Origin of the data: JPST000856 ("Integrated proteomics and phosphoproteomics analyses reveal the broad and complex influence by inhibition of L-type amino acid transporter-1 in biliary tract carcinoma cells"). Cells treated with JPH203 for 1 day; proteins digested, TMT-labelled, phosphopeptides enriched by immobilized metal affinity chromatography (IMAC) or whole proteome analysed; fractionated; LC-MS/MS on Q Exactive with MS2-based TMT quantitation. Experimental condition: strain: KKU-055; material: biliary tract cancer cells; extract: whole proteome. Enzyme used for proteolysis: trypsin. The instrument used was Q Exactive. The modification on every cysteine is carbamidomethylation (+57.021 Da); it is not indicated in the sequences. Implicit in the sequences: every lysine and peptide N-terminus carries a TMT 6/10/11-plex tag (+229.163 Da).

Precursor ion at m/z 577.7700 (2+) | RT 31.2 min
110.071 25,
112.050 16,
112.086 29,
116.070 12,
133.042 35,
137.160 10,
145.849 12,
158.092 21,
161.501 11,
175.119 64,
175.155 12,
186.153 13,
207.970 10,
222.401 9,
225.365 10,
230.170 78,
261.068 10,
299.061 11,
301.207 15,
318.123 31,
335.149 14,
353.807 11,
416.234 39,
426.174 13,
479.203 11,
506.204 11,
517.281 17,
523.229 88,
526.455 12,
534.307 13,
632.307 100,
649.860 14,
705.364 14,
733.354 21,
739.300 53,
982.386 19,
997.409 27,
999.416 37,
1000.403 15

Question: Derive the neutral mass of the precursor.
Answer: Neutral mass = 2 × (m/z − 1.00728) = 1153.525 Da.

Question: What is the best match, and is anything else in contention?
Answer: ADTDTSCR (0.99)

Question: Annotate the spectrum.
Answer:
632.307: b4+
523.229: y4+
230.170: tag ion
175.119: y1+
739.300: y6+
416.234: b2+
133.042: immonium C(cam)
318.123: y2-NH3+
112.086: immonium R-NH3
733.354: b5+
158.092: y1-NH3+
517.281: b3+
301.207: b1+
705.364: a5+
335.149: y2+
506.204: y4-NH3+